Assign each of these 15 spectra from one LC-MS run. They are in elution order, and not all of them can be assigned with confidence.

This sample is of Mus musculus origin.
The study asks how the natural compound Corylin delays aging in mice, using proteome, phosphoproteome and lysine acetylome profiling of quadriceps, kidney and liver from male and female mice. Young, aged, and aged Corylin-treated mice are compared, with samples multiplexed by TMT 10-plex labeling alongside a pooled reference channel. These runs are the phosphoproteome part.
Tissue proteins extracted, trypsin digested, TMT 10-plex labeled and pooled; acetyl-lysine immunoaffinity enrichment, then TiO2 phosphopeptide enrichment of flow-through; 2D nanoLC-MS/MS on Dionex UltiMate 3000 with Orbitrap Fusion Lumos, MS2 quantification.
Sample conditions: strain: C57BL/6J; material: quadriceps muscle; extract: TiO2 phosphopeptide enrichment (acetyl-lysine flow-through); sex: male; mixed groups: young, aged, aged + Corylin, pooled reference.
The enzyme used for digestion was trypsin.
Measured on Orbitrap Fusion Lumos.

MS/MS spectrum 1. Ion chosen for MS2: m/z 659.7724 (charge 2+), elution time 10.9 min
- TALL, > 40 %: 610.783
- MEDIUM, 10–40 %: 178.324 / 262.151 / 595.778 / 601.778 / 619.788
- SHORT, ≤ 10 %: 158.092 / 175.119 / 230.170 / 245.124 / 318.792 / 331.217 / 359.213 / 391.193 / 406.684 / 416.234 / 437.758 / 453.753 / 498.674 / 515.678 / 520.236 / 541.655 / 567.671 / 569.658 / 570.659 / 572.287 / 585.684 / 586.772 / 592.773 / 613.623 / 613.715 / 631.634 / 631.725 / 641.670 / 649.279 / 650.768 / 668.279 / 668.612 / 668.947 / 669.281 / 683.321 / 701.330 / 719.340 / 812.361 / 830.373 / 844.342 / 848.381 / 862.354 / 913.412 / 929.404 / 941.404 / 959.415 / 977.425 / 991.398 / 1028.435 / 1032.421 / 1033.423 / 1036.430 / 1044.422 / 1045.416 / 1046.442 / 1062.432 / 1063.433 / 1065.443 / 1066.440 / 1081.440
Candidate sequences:
- (tmt)-EGSS(ph)EEESR (confidence 0.50)
- (tmt)-EGS(ph)SEEESR (confidence 0.45)
Peak identities (best match): 158.092 y1-NH3; 175.119 y1; 230.170 tag ion; 245.124 y2-NH3; 262.151 y2; 331.217 a1; 359.213 b1; 391.193 y3; 416.234 b2; 520.236 y4; 572.287 b4-H3PO4; 610.783 precursor-H3PO4++; 649.279 y5; 650.768 precursor-H2O++; 701.330 b5-H3PO4; 830.373 b6-H3PO4; 862.354 y8-H3PO4; 959.415 b7-H3PO4; 1046.442 b8-H3PO4

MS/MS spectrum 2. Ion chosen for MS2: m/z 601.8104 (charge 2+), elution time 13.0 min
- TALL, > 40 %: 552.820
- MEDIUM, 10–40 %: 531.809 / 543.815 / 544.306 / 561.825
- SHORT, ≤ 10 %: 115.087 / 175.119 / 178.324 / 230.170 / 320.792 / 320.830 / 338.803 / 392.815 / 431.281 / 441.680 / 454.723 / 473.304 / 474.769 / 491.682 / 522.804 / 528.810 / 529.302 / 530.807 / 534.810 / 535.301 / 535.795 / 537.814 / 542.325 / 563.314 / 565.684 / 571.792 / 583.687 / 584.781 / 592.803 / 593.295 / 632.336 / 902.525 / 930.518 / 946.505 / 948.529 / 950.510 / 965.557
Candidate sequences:
- (tmt)-SRS(ph)TSSLR (confidence 0.80)
- something else (confidence 0.20)
Peak identities: 175.119 y1; 230.170 tag ion; 473.304 b2; 542.325 b3-H3PO4; 552.820 precursor-H3PO4++; 563.314 y5; 592.803 precursor-H2O++; 593.295 precursor-NH3++; 632.336 y6-H3PO4; 930.518 b7-H3PO4

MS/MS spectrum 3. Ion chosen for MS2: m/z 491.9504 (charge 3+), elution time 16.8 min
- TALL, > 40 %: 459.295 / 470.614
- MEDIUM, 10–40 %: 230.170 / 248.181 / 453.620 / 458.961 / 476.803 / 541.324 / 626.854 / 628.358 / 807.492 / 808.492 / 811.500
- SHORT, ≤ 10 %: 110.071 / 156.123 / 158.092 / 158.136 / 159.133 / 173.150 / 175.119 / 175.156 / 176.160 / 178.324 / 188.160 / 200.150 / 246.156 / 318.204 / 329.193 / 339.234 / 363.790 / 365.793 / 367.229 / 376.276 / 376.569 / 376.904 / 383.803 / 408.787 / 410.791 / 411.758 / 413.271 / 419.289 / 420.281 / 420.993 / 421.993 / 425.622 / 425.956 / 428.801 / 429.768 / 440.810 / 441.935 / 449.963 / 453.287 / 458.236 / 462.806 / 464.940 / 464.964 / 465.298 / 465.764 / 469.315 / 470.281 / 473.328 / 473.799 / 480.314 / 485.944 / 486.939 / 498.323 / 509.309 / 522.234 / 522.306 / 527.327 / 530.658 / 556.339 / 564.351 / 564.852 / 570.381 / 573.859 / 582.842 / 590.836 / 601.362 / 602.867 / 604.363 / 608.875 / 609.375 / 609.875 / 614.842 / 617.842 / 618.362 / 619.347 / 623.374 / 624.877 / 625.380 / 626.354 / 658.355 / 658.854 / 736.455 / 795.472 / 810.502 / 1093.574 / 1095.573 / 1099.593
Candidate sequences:
- (tmt)-HLK(tmt)DEM(ox)AR (confidence 0.90)
Peak identities: 110.071 immonium H; 158.092 y1-NH3; 175.119 y1; 230.170 tag ion; 246.156 y2; 329.193 y3-CH4SO; 339.234 a1; 367.229 b1; 419.289 b3++; 458.236 y4-CH4SO; 470.614 precursor-CH4SO+++; 476.803 b4++; 480.314 b2; 485.944 precursor-H2O+++; 522.234 y4; 541.324 b5++; 614.842 b6++

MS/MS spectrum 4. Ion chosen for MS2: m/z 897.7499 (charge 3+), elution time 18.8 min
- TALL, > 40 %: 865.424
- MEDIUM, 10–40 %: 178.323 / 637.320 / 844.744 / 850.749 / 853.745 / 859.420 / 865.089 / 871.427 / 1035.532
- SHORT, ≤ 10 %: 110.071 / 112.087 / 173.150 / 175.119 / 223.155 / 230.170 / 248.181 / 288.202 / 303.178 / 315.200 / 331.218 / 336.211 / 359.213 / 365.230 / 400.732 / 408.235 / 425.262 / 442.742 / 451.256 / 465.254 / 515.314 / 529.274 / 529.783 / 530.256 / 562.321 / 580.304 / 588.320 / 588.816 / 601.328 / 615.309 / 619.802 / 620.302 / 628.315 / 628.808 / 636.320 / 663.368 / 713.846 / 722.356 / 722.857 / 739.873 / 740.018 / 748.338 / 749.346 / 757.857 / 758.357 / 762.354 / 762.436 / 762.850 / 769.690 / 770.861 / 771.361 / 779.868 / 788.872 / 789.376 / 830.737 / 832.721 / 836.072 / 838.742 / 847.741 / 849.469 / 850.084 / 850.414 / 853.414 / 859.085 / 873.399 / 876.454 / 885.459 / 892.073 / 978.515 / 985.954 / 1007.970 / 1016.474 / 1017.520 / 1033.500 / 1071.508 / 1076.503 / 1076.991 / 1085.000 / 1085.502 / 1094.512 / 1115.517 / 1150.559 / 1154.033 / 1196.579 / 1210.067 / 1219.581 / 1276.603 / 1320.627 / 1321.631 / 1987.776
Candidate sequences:
- (tmt)-ERREEQTDTS(ph)DGESVTHHIR (confidence 0.80)
- (tmt)-ERREEQTDT(ph)SDGESVTHHIR (confidence 0.20)
Peak identities (best match): 110.071 immonium H; 112.087 immonium R-NH3; 175.119 y1; 230.170 tag ion; 288.202 y2; 331.218 a1; 336.211 b3++; 359.213 b1; 400.732 b4++; 408.235 y3-NH3; 425.262 y3; 465.254 b5++; 515.314 b2; 562.321 y4; 628.315 b8-H2O++; 628.808 b8-NH3++; 637.320 b8++; 663.368 y5; 722.356 b10-H3PO4++; 722.857 b10-H3PO4++ iso1; 762.436 y6; 779.868 b11-H3PO4++; 849.469 y7; 865.089 precursor-H3PO4+++; 892.073 precursor-NH3+++; 978.515 y8; 1016.474 b16-H3PO4++; 1017.520 y9-H2O; 1035.532 y9; 1085.000 b17-H3PO4++; 1085.502 b17-H3PO4++ iso1; 1150.559 y10; 1210.067 b19-H3PO4++; 1219.581 y11-H3PO4; 1320.627 y12-H3PO4; 1321.631 y12-H3PO4 iso1

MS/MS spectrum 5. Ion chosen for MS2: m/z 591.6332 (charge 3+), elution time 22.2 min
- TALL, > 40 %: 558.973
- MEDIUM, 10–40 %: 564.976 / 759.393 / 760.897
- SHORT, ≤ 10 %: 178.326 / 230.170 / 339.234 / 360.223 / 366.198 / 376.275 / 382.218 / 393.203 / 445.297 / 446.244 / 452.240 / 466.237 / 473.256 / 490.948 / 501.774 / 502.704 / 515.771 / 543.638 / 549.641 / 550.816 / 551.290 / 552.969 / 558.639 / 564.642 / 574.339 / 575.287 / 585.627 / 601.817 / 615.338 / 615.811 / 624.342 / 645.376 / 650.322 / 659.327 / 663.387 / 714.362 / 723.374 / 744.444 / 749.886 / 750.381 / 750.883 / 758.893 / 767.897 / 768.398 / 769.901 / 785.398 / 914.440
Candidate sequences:
- (tmt)-SEERAEVAES(ph)K(tmt) (confidence 0.99)
Peak identities: 230.170 tag ion; 366.198 b4++; 376.275 y1; 393.203 b5-NH3++; 445.297 y2-H3PO4; 446.244 b2; 466.237 b6++; 515.771 b7++; 550.816 y8-H3PO4++; 551.290 b8++; 558.973 precursor-H3PO4+++; 574.339 y3-H3PO4; 575.287 b3; 585.627 precursor-H2O+++; 615.338 y9-H3PO4++; 615.811 b9++; 645.376 y4-H3PO4; 650.322 b10-H3PO4++; 714.362 b4-NH3; 744.444 y5-H3PO4; 785.398 b5-NH3; 914.440 b6-NH3

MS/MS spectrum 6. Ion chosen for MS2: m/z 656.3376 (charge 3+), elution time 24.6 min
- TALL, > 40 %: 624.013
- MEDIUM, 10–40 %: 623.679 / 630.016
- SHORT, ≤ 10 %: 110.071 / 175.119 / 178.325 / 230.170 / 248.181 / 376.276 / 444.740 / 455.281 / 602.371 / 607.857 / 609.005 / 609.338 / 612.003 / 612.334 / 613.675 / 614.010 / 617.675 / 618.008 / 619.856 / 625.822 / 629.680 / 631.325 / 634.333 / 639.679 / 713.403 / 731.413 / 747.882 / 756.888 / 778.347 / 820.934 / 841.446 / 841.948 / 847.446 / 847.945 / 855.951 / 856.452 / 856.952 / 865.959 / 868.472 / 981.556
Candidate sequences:
- (tmt)-GSTSS(ph)TRLHEPEK(tmt) (confidence 0.30)
- (tmt)-GS(ph)TSSTRLHEPEK(tmt) (confidence 0.30)
- (tmt)-GSTS(ph)STRLHEPEK(tmt) (confidence 0.20)
- (tmt)-GST(ph)SSTRLHEPEK(tmt) (confidence 0.20)
Peak identities (best match): 110.071 immonium H; 230.170 tag ion; 376.276 y1; 444.740 b7-H3PO4++; 602.371 y3; 619.856 y8++; 623.679 precursor-H3PO4+++; 631.325 b5-H3PO4; 634.333 b10-H3PO4++; 713.403 y4-H2O; 731.413 y4; 868.472 y5; 981.556 y6

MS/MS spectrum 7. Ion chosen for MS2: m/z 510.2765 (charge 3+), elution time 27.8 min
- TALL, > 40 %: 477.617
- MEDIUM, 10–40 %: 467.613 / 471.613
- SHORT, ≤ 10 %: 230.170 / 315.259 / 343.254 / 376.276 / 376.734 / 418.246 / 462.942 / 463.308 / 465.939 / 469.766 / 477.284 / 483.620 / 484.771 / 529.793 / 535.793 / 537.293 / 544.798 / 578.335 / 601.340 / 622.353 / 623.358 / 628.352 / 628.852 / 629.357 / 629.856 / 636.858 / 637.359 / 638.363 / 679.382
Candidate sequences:
- (tmt)-LPS(ph)SRTDSK(tmt) (confidence 0.50)
- (tmt)-LPSS(ph)RTDSK(tmt) (confidence 0.50)
Peak identities (best match): 230.170 tag ion; 315.259 a1; 343.254 b1; 376.276 y1; 376.734 b5-H3PO4++; 418.246 y5++; 463.308 y2; 477.617 precursor-H3PO4+++; 484.771 b7-H3PO4++; 544.798 y8-H3PO4++; 578.335 y3; 679.382 y4

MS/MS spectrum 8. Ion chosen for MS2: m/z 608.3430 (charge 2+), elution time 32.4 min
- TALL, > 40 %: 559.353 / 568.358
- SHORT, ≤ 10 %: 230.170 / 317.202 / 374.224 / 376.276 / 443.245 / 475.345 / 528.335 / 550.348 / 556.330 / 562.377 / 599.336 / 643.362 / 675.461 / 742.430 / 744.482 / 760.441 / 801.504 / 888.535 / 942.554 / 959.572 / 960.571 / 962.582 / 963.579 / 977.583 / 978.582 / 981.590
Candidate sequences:
- (tmt)-SGS(ph)ISVK(tmt) (confidence 0.99)
Peak identities: 230.170 tag ion; 317.202 b1; 374.224 b2; 376.276 y1; 443.245 b3-H3PO4; 475.345 y2; 556.330 b4-H3PO4; 559.353 precursor-H3PO4++; 562.377 y3; 599.336 precursor-H2O++; 643.362 b5-H3PO4; 675.461 y4; 742.430 b6-H3PO4; 744.482 y5-H3PO4; 801.504 y6-H3PO4

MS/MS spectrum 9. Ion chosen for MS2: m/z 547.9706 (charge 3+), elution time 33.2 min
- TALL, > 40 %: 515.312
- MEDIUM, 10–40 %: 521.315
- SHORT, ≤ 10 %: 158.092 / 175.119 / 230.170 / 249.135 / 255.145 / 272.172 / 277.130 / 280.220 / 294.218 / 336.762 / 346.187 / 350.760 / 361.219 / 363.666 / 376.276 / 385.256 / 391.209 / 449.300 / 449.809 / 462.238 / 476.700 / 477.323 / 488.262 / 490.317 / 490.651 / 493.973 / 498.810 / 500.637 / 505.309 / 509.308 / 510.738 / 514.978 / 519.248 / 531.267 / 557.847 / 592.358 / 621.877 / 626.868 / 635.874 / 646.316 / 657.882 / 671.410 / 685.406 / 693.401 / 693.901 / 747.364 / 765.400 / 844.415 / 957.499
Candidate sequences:
- (tmt)-K(tmt)LPTSES(ph)SVR (confidence 0.90)
- (tmt)-K(tmt)LPTS(ph)ESSVR (confidence 0.05)
Peak identities (best match): 158.092 y1-NH3; 175.119 y1; 230.170 tag ion; 294.218 b1++; 350.760 b2++; 361.219 y3; 449.809 b4++; 515.312 precursor-H3PO4+++; 557.847 b6++; 592.358 b7-H3PO4++; 635.874 b8-H3PO4++; 646.316 y6-H3PO4; 685.406 b9-H3PO4++; 747.364 y7-H3PO4; 844.415 y8-H3PO4; 957.499 y9-H3PO4

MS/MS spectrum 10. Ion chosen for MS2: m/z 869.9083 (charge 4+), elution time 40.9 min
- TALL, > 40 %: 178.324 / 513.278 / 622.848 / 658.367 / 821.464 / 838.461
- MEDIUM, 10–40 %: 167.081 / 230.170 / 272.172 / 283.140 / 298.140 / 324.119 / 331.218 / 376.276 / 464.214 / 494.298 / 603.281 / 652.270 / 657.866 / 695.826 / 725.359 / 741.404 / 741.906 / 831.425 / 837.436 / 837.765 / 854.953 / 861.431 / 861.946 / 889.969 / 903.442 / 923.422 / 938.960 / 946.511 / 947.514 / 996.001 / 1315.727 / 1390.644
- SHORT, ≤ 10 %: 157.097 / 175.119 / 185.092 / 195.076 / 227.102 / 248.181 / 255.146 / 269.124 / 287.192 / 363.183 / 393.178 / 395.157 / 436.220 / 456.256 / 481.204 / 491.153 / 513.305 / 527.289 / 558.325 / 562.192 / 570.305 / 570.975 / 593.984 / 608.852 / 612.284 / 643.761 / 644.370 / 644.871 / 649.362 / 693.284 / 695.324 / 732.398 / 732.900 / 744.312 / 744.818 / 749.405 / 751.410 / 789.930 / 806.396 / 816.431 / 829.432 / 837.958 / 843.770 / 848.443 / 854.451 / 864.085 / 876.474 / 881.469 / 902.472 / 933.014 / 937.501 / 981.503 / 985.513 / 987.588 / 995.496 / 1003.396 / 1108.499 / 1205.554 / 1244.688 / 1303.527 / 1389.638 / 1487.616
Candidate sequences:
- (tmt)-TPSK(tmt)DQEAPS(ph)PEALPSPGQES(ph)PDGPSPR (confidence 0.99)
Peak identities: 157.097 int(PS-CO); 167.081 int(PS-H2O); 175.119 y1; 185.092 int(PS); 227.102 int(PE); 230.170 tag ion; 255.146 y2-NH3; 272.172 y2; 283.140 int(PGQ); 298.140 int(EAP); 331.218 b1; 363.183 y7++; 456.256 y4; 491.153 int(PS(ph)PE); 494.298 b5++; 513.278 y5; 558.325 b6++; 562.192 int(PS(ph)PEA); 603.281 y12-H3PO4++; 622.848 b7++; 643.761 y12-NH3++; 649.362 b8-H2O++; 652.270 y12++; 658.367 b8++; 695.324 y14-H3PO4++; 695.826 y14-H3PO4++ iso1; 725.359 y7; 741.404 b10-H3PO4++; 741.906 b10-H3PO4++ iso1; 744.312 y14++; 744.818 y14++ iso1; 789.930 b11-H3PO4++; 854.451 b12-H3PO4++; 889.969 b13-H3PO4++; 903.442 b12++; 923.422 y9-H3PO4; 938.960 b13++; 946.511 b14-H3PO4++; 987.588 b5; 995.496 b14++; 996.001 b14++ iso1; 1003.396 y9-H2O; 1108.499 y11-H3PO4; 1205.554 y12-H3PO4; 1244.688 b7; 1303.527 y12; 1315.727 b8; 1389.638 y14-H3PO4; 1390.644 y14-H3PO4 iso1; 1487.616 y14

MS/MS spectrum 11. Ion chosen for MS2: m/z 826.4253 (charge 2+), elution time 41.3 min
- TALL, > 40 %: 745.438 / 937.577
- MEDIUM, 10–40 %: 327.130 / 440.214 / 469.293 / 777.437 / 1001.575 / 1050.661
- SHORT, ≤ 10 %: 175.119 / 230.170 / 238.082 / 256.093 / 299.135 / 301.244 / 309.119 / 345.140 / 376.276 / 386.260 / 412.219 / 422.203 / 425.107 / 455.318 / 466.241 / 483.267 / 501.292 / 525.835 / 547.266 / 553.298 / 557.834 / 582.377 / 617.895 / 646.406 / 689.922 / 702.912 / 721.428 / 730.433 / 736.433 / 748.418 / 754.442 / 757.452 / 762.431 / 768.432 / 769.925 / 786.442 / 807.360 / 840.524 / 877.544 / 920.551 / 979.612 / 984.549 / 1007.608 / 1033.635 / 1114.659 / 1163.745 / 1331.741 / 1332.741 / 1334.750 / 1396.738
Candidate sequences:
- (ac)-S(ph)SGALLPK(tmt)PQM(ox)R (confidence 0.85)
- (ac)-SS(ph)GALLPK(tmt)PQM(ox)R (confidence 0.15)
Peak identities (best match): 175.119 y1; 230.170 tag ion; 256.093 b3-H3PO4; 327.130 b4-H3PO4; 425.107 b4; 440.214 b5-H3PO4; 469.293 y6-CH4SO++; 483.267 y4-CH4SO; 501.292 y6++; 525.835 y7-CH4SO++; 547.266 y4; 553.298 b8++; 557.834 y7++; 777.437 precursor-H3PO4++; 840.524 y5-CH4SO; 937.577 y6-CH4SO; 984.549 y6-NH3; 1001.575 y6; 1007.608 b8-H3PO4; 1050.661 y7-CH4SO; 1114.659 y7; 1163.745 y8-CH4SO

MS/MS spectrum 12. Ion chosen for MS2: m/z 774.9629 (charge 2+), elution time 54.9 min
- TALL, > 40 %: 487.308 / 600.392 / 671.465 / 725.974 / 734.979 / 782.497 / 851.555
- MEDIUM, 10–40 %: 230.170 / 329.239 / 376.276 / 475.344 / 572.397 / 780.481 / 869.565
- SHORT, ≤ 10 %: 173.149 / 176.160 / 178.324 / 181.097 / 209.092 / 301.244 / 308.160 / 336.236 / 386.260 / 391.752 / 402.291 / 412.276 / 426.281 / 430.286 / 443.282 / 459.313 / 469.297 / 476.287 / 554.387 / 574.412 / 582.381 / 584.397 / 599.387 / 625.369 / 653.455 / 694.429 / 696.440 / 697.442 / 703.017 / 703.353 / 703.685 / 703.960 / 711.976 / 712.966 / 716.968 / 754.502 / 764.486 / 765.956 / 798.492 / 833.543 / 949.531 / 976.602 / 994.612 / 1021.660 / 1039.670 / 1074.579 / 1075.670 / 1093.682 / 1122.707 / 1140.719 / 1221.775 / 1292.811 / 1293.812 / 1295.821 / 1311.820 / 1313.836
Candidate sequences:
- (tmt)-VTGIPT(ph)PVVK(tmt) (confidence 0.99)
Peak identities: 230.170 tag ion; 301.244 a1; 329.239 b1; 376.276 y1; 402.291 a2; 412.276 b2-H2O; 426.281 y6-H3PO4++; 430.286 b2; 459.313 a3; 469.297 b3-H2O; 475.344 y2; 487.308 b3; 572.397 a4; 574.412 y3; 582.381 b4-H2O; 600.392 b4; 653.455 y4-H2O; 671.465 y4; 697.442 b5; 725.974 precursor-H3PO4++; 754.502 y5-H3PO4; 765.956 precursor-H2O++; 780.481 b6-H3PO4; 851.555 y6-H3PO4; 949.531 y6; 976.602 b8-H3PO4; 1021.660 y8-H3PO4; 1074.579 b8; 1075.670 b9-H3PO4; 1122.707 y9-H3PO4

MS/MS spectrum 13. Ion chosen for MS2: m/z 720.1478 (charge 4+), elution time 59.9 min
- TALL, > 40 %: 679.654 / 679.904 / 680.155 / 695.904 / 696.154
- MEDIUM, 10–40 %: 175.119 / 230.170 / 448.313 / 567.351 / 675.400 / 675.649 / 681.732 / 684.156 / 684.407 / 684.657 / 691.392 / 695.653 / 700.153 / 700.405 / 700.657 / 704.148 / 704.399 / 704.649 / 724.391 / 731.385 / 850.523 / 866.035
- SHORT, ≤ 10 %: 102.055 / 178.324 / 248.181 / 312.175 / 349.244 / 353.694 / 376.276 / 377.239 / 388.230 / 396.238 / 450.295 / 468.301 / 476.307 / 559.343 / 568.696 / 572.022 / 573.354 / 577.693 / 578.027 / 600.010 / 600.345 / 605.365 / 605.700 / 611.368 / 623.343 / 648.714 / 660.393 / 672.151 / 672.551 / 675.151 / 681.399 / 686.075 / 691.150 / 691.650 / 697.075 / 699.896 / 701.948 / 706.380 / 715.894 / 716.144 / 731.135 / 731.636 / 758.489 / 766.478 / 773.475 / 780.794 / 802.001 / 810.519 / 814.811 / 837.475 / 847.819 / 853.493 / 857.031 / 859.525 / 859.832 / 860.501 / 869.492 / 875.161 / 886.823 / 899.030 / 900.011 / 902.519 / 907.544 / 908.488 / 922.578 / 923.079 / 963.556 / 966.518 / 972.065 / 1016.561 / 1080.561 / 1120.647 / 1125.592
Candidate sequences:
- (tmt)-FVM(ox)TIENPAGK(tmt)K(tmt)S(ph)GFVNVR (confidence 0.99)
Peak identities: 102.055 immonium E; 175.119 y1; 230.170 tag ion; 349.244 a1; 377.239 b1; 388.230 y3; 448.313 a2; 476.307 b2; 559.343 y8-H3PO4++; 600.010 y12+++; 600.345 y12+++ iso1; 623.343 b3; 660.393 b4-CH4SO; 691.392 y6; 695.653 precursor-H3PO4++++; 695.904 precursor-H3PO4++++ iso1; 696.154 precursor-H3PO4++++ iso2; 704.148 precursor-CH4SO++++; 704.399 precursor-CH4SO++++ iso1; 704.649 precursor-CH4SO++++ iso2; 706.380 b4-H2O; 715.894 precursor-NH3++++; 716.144 precursor-NH3++++ iso1; 724.391 b4; 766.478 y10-H3PO4++; 773.475 b5-CH4SO; 802.001 y11-H3PO4++; 837.475 b5; 850.523 y12-H3PO4++; 902.519 b6-CH4SO; 907.544 y13-H3PO4++; 966.518 b6; 972.065 y14-H3PO4++; 1016.561 b7-CH4SO; 1080.561 b7

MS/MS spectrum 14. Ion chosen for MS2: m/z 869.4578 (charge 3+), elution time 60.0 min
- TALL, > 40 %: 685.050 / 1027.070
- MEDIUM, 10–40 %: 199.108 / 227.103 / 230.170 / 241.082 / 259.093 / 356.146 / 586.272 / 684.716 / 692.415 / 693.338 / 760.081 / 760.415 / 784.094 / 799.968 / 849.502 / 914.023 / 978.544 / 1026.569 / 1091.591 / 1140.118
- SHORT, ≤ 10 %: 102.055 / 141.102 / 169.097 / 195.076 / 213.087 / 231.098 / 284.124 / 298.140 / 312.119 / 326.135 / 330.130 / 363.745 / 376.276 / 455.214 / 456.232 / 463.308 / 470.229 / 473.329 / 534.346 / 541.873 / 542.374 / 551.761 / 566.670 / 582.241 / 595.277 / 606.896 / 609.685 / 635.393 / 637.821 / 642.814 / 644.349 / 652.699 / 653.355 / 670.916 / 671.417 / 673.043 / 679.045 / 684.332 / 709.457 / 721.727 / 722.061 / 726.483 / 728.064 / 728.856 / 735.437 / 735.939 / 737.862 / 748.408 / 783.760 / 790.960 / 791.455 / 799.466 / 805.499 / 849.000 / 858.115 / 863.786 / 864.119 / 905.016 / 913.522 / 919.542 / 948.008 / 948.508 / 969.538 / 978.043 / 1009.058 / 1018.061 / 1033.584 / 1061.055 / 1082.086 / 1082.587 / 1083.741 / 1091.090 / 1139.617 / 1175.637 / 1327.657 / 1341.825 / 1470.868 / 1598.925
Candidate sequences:
- (tmt)-RSDTGLY(ph)SITAVNNLGTASK(tmt) (confidence 0.75)
- (tmt)-RSDT(ph)GLYSITAVNNLGTASK(tmt) (confidence 0.05)
- something else (confidence 0.20)
Peak identities (best match): 230.170 tag ion; 376.276 y1; 463.308 y2; 534.346 y3; 551.761 b7++; 586.272 b8-H2O++; 595.277 b8++; 635.393 y4; 642.814 b9-H2O++; 692.415 y5; 693.338 b10-H2O++; 728.856 b11-H2O++; 737.862 b11++; 805.499 y6; 863.786 precursor-NH3+++; 864.119 precursor-NH3+++ iso1; 919.542 y7; 1033.584 y8

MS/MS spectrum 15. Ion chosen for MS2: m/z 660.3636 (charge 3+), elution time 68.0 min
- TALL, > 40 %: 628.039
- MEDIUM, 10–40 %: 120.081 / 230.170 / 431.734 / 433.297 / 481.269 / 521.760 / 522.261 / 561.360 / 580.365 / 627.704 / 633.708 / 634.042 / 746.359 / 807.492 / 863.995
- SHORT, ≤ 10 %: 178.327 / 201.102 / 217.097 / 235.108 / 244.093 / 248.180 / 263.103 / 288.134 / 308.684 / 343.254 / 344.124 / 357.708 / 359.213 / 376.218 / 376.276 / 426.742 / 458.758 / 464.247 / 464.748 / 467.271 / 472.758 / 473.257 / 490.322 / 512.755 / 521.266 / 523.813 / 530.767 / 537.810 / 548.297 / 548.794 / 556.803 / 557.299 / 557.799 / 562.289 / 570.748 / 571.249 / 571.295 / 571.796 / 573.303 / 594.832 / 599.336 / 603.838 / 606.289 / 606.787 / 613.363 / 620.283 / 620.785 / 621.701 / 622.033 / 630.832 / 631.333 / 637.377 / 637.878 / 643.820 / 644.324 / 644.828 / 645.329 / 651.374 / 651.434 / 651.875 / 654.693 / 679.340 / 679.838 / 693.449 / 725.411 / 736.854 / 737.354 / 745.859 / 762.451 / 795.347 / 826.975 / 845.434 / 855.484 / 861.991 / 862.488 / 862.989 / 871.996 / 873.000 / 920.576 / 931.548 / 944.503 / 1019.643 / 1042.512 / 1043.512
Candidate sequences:
- (tmt)-ETRYT(ph)VINLFGK(tmt) (confidence 0.98)
Peak identities: 120.081 immonium F; 230.170 tag ion; 308.684 b3++; 359.213 b1; 376.276 y1; 431.734 b5-H3PO4++; 433.297 y2; 481.269 b6-H3PO4++; 537.810 b7-H3PO4++; 580.365 y3; 594.832 b8-H3PO4++; 599.336 b3-NH3; 627.704 precursor-H3PO4+++; 643.820 b8++; 644.324 b8++ iso1; 644.828 b8++ iso2; 645.329 b8++ iso3; 651.374 b9-H3PO4++; 651.875 b9-H3PO4++ iso1; 654.693 precursor-NH3+++; 693.449 y4; 807.492 y5; 920.576 y6; 1019.643 y7